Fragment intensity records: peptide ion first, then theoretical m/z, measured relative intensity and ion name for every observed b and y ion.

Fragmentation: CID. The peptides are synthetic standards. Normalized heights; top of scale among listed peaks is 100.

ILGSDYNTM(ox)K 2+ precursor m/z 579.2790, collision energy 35
227.175 20 b2
284.197 2 b3
294.148 1 y2
371.229 1 b4
394.168 1 y6^2
395.196 2 y3
437.684 1 y7^2
466.195 5 y8^2
486.256 5 b5
509.239 4 y4
522.737 15 y9^2
649.319 1 b6
672.302 8 y5
763.362 1 b7
787.329 7 y6
864.410 1 b8
874.361 6 y7
931.383 100 y8
1011.445 2 b9
1044.467 5 y9

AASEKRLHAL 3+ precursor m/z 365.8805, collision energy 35
132.102 2 y1
143.081 6 b2
203.139 3 y2
227.145 1 y4^2
230.114 1 b3
244.129 1 b5^2
305.195 1 y5^2
322.180 2 b6^2
340.198 1 y3
359.156 1 b4
369.243 2 y6^2
378.722 1 b7^2
433.764 2 y7^2
447.251 12 b8^2
453.282 1 y4
477.280 100 y8^2
482.770 20 b9^2
487.251 1 b5
512.799 21 y9^2
609.383 1 y5
643.352 1 b6
737.478 1 y6
756.436 1 b7
866.521 1 y7
953.553 1 y8

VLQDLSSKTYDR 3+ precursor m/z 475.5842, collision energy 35
175.119 1 y1
213.160 10 b2
227.108 1 y3^2
277.632 1 y4^2
290.146 1 y2
341.218 2 b3
385.196 1 y6^2
428.712 2 y7^2
436.248 1 b8^2
453.209 1 y3
456.245 1 b4
485.254 3 y8^2
486.772 1 b9^2
542.767 7 y9^2
554.257 2 y4
568.303 1 b10^2
569.329 1 b5
606.796 100 y10^2
625.817 1 b11^2
656.361 1 b6
663.338 14 y11^2
682.352 1 y5
743.393 1 b7
769.384 1 y6
856.416 1 y7
871.488 1 b8
969.500 1 y8
972.536 1 b9
1084.527 1 y9